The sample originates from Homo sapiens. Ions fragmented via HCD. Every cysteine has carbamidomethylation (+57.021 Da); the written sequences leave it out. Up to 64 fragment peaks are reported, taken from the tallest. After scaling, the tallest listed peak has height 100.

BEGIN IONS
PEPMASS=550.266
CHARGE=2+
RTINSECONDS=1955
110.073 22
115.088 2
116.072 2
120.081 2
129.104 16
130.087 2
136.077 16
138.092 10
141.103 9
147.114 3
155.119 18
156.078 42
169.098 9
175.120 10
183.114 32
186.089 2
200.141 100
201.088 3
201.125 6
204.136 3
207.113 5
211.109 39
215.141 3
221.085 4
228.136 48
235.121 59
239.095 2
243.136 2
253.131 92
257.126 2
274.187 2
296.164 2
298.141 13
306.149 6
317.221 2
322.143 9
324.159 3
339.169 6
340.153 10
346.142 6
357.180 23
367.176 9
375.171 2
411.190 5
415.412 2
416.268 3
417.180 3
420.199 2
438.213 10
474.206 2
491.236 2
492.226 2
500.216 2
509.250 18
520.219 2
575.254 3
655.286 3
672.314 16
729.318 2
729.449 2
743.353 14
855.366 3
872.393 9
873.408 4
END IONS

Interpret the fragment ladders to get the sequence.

The precursor m/z of 550.266 at charge 2+ translates to a neutral mass of 1098.517 Da.

y series, read from the C-terminus, beginning at water plus a proton (19.018):
y1 156.078: +137.060 = H
y2 253.131: +97.053 = P
y3 367.176: +114.045 = N
y4 438.213: +71.037 = A
y5 509.250: +71.037 = A
y6 672.314: +163.064 = Y
y7 743.353: +71.039 = A
y8 872.393: +129.040 = E
Spacing between the final y ion and MH+: 227.13 = a gap, perhaps A + R, or L/I + N, or Q + V

For the b series, read from the N-terminus and start from a proton (1.007):
b2 228.136: +227.129 = a gap, perhaps A + R, or L/I + N, or Q + V
b3 357.180: +129.044 = E

Combined: (227.129 Da)EAYAANPH. These steps give only the mass of each gap.

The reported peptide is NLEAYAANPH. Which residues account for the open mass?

The gap of 227.129 is NL, calculated 227.127.
Its calculated mass is 1098.509 Da, and the precursor gives 1098.517.

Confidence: 0.99
Ion assignments:
m/z 110.073: H immonium
m/z 136.077: Y immonium
m/z 156.078: y1
m/z 186.089: internal-AN
m/z 200.141: a2
m/z 201.088: internal-EA
m/z 211.109: b2-NH3
m/z 215.141: internal-LE-CO
m/z 228.136: b2
m/z 235.121: y2-H2O
m/z 243.136: internal-LE
m/z 253.131: y2
m/z 257.126: internal-AAN
m/z 306.149: internal-AYA
m/z 339.169: b3-H2O
m/z 340.153: b3-NH3
m/z 357.180: b3
m/z 367.176: y3
m/z 411.190: b4-NH3
m/z 420.199: y4-H2O
m/z 438.213: y4
m/z 492.226: y5-NH3
m/z 509.250: y5
m/z 655.286: y6-NH3
m/z 672.314: y6
m/z 743.353: y7
m/z 855.366: y8-NH3
m/z 872.393: y8